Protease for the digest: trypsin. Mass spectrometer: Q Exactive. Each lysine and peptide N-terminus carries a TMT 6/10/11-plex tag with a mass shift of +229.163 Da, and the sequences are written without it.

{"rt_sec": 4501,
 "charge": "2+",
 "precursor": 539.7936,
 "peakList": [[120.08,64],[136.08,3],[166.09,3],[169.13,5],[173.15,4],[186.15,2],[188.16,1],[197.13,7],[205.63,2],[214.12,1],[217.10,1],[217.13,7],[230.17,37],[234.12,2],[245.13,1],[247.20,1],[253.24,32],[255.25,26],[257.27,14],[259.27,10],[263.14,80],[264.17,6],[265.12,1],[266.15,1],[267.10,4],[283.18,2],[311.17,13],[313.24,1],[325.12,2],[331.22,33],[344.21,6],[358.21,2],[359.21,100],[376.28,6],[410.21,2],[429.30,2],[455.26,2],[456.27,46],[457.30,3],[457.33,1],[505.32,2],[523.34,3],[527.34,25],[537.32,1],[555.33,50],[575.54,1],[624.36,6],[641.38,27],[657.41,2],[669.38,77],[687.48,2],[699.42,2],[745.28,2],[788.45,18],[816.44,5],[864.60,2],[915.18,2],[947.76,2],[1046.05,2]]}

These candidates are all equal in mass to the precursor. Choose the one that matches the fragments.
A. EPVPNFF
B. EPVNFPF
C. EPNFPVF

The answer is B. A count of matched b and y ions gives 4 for A, 8 for B and 3 for C.

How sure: confident
Ions assigned: {"Imm-F": 120.08, "y1": 166.09, "PV-28 internal": 169.13, "PV internal": 197.13, "VN internal": 214.12, "tag ion": 230.17, "y2-18": 245.13, "y2": 263.14, "PVN internal": 311.17, "a1": 331.22, "b1": 359.21, "y3": 410.21, "b2": 456.27, "a3": 527.34, "b3-18": 537.32, "b3": 555.33, "a4": 641.38, "b4": 669.38, "a5": 788.45, "b5": 816.44}